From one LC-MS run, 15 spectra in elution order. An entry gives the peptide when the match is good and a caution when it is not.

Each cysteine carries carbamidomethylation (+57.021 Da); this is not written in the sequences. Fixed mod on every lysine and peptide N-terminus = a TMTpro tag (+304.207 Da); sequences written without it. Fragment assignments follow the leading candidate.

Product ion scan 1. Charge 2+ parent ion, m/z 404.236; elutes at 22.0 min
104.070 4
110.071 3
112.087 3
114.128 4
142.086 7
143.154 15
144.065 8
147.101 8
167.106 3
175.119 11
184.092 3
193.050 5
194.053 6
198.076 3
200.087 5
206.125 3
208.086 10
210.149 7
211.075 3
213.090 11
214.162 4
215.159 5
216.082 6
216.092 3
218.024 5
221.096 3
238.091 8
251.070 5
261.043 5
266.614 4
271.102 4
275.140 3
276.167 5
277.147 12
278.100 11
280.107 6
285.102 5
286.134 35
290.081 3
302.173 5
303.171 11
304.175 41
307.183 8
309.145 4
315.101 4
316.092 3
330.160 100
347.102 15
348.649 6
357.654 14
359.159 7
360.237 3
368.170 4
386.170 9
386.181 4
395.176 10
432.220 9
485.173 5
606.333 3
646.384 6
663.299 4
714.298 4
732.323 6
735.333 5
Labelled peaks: none
Possible sequences: none found

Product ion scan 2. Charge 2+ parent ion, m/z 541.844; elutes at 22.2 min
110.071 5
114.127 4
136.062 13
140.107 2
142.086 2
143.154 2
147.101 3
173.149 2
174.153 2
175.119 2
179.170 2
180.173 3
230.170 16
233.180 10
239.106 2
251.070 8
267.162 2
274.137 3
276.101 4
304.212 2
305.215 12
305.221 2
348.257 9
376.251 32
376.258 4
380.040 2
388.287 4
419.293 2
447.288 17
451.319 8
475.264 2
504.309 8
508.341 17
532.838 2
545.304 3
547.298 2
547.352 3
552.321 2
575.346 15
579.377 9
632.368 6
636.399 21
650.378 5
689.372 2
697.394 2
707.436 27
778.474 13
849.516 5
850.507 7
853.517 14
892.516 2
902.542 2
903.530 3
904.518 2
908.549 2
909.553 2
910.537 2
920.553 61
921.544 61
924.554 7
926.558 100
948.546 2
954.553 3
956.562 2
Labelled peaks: none
Possible sequences: unknown

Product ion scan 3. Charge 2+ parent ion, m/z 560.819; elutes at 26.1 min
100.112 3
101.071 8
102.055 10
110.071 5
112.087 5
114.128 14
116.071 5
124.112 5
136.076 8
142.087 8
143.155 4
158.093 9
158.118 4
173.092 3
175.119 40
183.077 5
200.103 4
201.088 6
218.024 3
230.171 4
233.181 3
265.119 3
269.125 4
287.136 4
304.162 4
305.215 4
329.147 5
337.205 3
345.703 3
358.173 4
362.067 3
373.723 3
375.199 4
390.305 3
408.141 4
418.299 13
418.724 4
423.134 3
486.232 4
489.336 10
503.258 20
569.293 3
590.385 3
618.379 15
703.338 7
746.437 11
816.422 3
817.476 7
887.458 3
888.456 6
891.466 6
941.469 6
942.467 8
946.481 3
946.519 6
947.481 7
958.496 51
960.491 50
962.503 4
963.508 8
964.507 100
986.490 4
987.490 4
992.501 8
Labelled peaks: [(175.119, "y1 +R"), (304.162, "y2 +E"), (375.199, "y3 +A"), (503.258, "y4 +Q"), (703.338, "y6 +AE"), (418.299, "b1 +L"), (489.336, "b2 +A"), (618.379, "b3 +E"), (746.437, "b4 +Q"), (817.476, "b5 +A"), (946.519, "b6 +E"), (158.093, "y1-NH3"), (287.136, "y2-NH3"), (358.173, "y3-NH3"), (486.232, "y4-NH3"), (390.305, "a1"), (590.385, "a3"), (329.147, "int(AEQ)"), (101.071, "immonium Q"), (102.055, "immonium E"), (112.087, "immonium R-NH3"), (305.215, "whole tag")]
Possible sequences:
#1 LAEQAER 0.95
Bonds covered: 6 of 6; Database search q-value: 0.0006

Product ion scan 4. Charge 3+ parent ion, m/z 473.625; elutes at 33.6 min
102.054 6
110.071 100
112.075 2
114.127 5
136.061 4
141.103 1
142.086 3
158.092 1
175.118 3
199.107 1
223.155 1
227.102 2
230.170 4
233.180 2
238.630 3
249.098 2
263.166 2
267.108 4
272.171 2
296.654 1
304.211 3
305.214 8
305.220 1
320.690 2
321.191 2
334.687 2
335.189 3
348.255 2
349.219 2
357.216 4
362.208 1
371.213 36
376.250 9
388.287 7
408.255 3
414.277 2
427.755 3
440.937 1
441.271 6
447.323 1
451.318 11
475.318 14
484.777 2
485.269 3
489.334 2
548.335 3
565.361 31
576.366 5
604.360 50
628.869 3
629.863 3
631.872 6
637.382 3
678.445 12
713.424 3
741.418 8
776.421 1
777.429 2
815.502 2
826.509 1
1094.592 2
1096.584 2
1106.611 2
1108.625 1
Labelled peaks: [(451.318, "y1 +K"), (565.361, "y2 +N"), (678.445, "y3 +I"), (815.502, "y4 +H"), (408.255, "y4++"), (376.250, "b1 +A"), (475.318, "b2 +V"), (604.360, "b3 +E"), (741.418, "b4 +H"), (371.213, "b4++"), (427.755, "b5++ +I"), (484.777, "b6++ +N"), (548.335, "y2-NH3"), (362.208, "b4-H2O++"), (348.255, "a1"), (447.323, "a2"), (576.366, "a3"), (713.424, "a4"), (249.098, "int(EH-H2O)"), (267.108, "int(EH)"), (102.054, "immonium E"), (110.071, "immonium H"), (305.214, "whole tag")]
Possible sequences:
#1 AVEHINK 0.95
Bonds covered: 6 of 6; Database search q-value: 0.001; Source protein: Alpha-enolase (ENO1, P06733)

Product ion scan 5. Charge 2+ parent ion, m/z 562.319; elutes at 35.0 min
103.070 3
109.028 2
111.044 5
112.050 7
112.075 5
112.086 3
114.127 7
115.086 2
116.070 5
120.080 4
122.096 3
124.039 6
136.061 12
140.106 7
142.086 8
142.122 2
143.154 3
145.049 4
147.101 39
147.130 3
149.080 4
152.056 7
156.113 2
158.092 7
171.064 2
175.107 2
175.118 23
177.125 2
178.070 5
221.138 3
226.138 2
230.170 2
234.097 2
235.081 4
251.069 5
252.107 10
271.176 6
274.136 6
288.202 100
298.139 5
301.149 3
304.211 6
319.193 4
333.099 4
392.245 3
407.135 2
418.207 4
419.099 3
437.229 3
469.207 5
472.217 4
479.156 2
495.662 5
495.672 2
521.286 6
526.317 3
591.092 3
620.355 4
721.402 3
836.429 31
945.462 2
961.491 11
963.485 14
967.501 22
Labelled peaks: [(175.118, "y1 +R"), (288.202, "y2 +L"), (392.245, "b1 +S"), (521.286, "b2 +E"), (620.355, "b3 +V"), (721.402, "b4 +T"), (836.429, "b5 +D"), (158.092, "y1-NH3"), (271.176, "y2-NH3"), (112.086, "immonium R-NH3")]
Possible sequences:
#1 SEVTDLR 0.85
Bonds covered: 6 of 6; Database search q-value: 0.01

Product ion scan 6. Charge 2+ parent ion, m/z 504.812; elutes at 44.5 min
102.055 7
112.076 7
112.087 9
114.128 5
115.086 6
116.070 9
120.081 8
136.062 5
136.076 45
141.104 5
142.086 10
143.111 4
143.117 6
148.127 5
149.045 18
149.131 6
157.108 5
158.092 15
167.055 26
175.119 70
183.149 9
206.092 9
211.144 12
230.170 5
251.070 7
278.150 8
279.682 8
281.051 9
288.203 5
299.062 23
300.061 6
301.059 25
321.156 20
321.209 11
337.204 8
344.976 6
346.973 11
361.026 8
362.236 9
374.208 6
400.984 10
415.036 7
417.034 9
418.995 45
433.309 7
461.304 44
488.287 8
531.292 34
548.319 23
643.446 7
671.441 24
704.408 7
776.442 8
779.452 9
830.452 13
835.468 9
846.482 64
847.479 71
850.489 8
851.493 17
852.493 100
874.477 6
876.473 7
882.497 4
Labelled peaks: none
Possible sequences: not identified

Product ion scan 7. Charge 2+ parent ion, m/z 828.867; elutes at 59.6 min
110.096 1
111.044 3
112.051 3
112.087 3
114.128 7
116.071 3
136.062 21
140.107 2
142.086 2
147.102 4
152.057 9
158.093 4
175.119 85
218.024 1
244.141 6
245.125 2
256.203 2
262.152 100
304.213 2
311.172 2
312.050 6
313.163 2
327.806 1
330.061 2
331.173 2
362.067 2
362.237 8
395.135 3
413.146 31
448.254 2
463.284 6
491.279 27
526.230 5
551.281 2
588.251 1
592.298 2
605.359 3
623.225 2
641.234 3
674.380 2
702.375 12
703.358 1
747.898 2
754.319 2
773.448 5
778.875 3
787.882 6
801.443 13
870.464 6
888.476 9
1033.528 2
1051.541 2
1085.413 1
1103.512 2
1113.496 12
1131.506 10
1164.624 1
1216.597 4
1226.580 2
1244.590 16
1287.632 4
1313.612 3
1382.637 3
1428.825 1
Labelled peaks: none
Possible sequences: no peptide assigned

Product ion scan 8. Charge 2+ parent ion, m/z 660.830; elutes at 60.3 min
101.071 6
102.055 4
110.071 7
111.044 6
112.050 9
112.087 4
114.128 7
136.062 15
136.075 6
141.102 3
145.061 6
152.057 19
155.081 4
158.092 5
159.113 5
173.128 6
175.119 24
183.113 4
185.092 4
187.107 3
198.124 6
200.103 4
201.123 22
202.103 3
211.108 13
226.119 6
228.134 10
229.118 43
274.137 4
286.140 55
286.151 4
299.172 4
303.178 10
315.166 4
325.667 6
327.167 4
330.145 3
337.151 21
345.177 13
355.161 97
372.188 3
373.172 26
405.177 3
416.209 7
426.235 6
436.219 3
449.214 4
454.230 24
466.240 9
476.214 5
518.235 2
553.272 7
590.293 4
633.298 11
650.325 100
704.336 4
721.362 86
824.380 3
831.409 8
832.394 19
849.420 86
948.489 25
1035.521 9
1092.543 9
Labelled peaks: none
Possible sequences: no reliable match

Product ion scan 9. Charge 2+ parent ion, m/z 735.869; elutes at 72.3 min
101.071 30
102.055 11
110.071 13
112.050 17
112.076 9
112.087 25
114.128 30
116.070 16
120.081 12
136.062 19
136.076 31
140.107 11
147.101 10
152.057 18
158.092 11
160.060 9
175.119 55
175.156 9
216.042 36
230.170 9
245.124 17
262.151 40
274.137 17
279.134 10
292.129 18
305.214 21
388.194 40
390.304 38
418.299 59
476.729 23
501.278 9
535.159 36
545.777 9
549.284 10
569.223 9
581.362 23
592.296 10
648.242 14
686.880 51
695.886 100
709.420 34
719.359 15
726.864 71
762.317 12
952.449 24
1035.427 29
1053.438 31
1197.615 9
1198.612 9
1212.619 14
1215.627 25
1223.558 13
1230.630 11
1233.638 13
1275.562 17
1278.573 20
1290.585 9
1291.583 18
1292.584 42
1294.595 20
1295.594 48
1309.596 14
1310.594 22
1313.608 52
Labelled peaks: none
Possible sequences: not identified

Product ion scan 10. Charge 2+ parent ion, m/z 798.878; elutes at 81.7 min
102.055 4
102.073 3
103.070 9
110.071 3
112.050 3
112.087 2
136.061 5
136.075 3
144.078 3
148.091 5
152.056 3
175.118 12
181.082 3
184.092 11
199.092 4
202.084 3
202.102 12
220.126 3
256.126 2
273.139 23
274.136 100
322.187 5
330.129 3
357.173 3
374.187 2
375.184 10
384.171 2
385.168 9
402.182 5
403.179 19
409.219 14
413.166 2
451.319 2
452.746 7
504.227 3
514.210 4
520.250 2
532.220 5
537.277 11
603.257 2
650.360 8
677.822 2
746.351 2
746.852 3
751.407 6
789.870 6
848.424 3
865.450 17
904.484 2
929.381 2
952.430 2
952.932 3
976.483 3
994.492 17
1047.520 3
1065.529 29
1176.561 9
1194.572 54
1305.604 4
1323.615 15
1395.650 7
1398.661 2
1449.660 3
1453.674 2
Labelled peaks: none
Possible sequences: no confident match

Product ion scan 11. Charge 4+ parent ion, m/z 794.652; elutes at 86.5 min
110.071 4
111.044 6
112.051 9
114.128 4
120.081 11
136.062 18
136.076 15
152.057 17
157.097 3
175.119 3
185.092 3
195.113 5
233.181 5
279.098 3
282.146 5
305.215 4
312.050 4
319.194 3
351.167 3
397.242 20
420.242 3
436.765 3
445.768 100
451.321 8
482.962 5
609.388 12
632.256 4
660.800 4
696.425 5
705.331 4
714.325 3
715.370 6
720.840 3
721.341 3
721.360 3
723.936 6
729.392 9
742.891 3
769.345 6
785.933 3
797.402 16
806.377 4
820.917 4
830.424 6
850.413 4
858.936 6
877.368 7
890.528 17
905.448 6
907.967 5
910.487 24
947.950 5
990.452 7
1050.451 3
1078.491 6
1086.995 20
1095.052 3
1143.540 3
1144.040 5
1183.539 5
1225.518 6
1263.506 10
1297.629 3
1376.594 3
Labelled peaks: [(451.321, "y1 +K"), (609.388, "y3 +SA"), (696.425, "y4 +S"), (397.242, "y5++ +P"), (890.528, "y6 +P"), (445.768, "y6++"), (420.242, "b1 +D"), (797.402, "b4 +VYD"), (910.487, "b5 +I"), (715.370, "b10++"), (907.967, "b14++"), (1086.995, "b16++ +Y(+79.97)D"), (1143.540, "b17++ +I"), (436.765, "y6-H2O++"), (820.917, "b12-H2O++"), (1078.491, "b16-NH3++"), (157.097, "int(GV)"), (185.092, "int(PS)"), (195.113, "int(PP)"), (279.098, "int(YD)"), (282.146, "int(PPS)"), (110.071, "immonium H"), (136.076, "immonium Y"), (305.215, "whole tag"), (1144.040, "b17++ iso1")]
Possible sequences:
#1 DVYDIPPSHTTQGVY(+79.97)DIPPSSAK 0.85
#2 DVYDIPPSHTT(+79.97)QGVYDIPPSSAK 0.10
Bonds covered: 11 of 22; Source protein: Enhancer of filamentation 1 (NEDD9, Q14511)

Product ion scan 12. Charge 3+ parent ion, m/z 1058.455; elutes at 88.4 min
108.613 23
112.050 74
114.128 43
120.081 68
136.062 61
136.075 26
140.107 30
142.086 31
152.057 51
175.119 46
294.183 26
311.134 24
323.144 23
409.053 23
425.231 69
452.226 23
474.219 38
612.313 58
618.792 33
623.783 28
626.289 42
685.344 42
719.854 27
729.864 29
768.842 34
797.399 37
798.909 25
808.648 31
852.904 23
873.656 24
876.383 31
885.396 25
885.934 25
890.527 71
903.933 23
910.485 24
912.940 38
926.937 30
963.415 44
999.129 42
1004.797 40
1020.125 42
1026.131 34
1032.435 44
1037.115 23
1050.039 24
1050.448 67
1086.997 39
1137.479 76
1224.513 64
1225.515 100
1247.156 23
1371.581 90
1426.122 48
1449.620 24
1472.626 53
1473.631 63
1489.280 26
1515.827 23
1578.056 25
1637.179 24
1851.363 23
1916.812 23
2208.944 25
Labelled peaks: [(175.119, "y1 +R"), (452.226, "y4 +GYG"), (626.289, "y6 +SS"), (876.383, "y8 +YS"), (963.415, "y9 +S"), (1050.448, "y10 +S"), (1137.479, "y11 +S"), (1224.513, "y12 +S"), (1371.581, "y13 +F"), (1472.626, "y14 +T"), (474.219, "b5++"), (1032.435, "y10-H2O"), (294.183, "b3-H3PO4++"), (425.231, "b5-H3PO4++"), (768.842, "b12-H2O++"), (852.904, "b14-H3PO4++"), (1037.115, "prec-CH4SO+++"), (120.081, "immonium F"), (136.075, "immonium Y"), (1473.631, "y14 iso1")]
Possible sequences:
#1 RGS(+79.97)FDATGSGFSM(+15.99)TFSSSSYSSSGYGR 0.90
Bonds covered: 11 of 26; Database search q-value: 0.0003; Source protein: Plectin (PLEC, Q15149)

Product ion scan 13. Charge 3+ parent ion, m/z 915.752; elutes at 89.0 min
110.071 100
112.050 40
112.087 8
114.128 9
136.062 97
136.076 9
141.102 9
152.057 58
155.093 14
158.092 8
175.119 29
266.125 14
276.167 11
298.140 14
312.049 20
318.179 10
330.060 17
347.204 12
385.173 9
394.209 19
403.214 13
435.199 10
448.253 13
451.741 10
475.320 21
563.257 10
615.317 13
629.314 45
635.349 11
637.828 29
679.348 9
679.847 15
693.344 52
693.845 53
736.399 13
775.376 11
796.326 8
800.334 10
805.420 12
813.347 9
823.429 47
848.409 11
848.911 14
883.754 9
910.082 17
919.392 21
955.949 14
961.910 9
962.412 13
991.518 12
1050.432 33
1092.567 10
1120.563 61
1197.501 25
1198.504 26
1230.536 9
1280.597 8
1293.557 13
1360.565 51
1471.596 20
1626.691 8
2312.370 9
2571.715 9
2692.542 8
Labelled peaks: [(175.119, "y1 +R"), (276.167, "y2 +T"), (347.204, "y3 +A"), (919.392, "y7"), (1050.432, "y8 +M"), (1197.501, "y9 +F"), (1360.565, "y10 +Y"), (813.347, "y12++ +HQ"), (961.910, "y15++ +PAE"), (475.320, "b2 +GL"), (635.349, "b3 +C"), (736.399, "b4 +T"), (823.429, "b5 +S"), (991.518, "b7 +PA"), (1120.563, "b8 +E"), (629.314, "b9++ +H"), (693.344, "b10++ +Q"), (848.409, "b12++ +YF"), (158.092, "y1-NH3"), (800.334, "y6-H2O"), (1471.596, "y11-NH3"), (805.420, "b5-H2O"), (955.949, "b14-NH3++"), (1092.567, "a8"), (910.082, "prec-NH3+++"), (266.125, "int(HQ)"), (298.140, "int(PAE)"), (385.173, "int(SPAE)"), (435.199, "int(PAEH)"), (563.257, "int(PAEHQ)"), (110.071, "immonium H"), (112.087, "immonium R-NH3"), (136.076, "immonium Y"), (693.845, "b10++ iso1"), (848.911, "b12++ iso1"), (962.412, "y15++ iso1"), (1198.504, "y9 iso1")]
Possible sequences:
#1 GLCTSPAEHQYFMTEY(+79.97)VATR 0.99
Bonds covered: 14 of 19; Source protein: Mitogen-activated protein kinase 7 (MAPK7, Q13164)

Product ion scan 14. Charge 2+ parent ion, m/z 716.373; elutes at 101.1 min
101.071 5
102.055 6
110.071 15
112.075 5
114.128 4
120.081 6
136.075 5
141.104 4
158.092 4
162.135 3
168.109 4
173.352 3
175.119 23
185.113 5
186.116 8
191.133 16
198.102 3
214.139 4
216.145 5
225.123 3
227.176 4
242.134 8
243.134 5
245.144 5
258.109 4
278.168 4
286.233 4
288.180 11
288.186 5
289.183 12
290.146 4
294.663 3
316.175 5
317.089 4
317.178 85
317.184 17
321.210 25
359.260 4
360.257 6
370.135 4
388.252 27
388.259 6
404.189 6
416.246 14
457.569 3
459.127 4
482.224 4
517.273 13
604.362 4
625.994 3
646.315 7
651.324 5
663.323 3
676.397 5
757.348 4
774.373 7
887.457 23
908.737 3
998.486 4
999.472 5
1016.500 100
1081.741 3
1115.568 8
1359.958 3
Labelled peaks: none
Possible sequences: unassigned

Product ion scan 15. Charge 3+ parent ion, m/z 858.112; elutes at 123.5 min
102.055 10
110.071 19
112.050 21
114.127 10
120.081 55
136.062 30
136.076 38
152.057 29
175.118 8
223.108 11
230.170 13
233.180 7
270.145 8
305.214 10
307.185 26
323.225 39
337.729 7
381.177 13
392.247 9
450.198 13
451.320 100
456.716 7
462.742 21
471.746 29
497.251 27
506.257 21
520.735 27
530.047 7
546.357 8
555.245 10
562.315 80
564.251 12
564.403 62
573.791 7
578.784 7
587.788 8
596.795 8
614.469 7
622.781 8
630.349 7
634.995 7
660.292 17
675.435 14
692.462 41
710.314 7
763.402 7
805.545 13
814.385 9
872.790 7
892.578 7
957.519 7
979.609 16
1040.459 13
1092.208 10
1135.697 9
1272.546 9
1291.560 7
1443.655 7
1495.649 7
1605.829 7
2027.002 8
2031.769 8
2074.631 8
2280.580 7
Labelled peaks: [(451.320, "y1 +K"), (564.403, "y2 +L"), (692.462, "y3 +Q"), (805.545, "y4 +L"), (892.578, "y5 +S"), (979.609, "y6 +S"), (1135.697, "y8 +GV"), (392.247, "b1 +S"), (660.292, "b3 +ST(+79.97)"), (1040.459, "b7"), (675.435, "y3-NH3"), (562.315, "b3-H3PO4"), (1272.546, "b9-H2O"), (381.177, "int(PPGE)"), (102.055, "immonium E"), (120.081, "immonium F"), (136.076, "immonium Y"), (305.214, "whole tag")]
Possible sequences:
#1 SST(+79.97)PPGESYFGVSSLQLK 0.75
#2 SS(+79.97)TPPGESYFGVSSLQLK 0.25
Source protein: Serine/arginine repetitive matrix protein 2 (SRRM2, Q9UQ35)

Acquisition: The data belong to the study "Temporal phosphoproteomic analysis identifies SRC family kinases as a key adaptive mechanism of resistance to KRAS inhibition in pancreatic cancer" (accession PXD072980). Sampled organism(s): Homo sapiens. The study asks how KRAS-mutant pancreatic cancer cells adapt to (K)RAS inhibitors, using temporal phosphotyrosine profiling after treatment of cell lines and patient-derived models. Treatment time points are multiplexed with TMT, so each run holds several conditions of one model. Sample details: material: pancreatic cancer cells. Enzymatic digestion was performed using trypsin. Fragmentation by HCD; spectra measured on Orbitrap Exploris 480.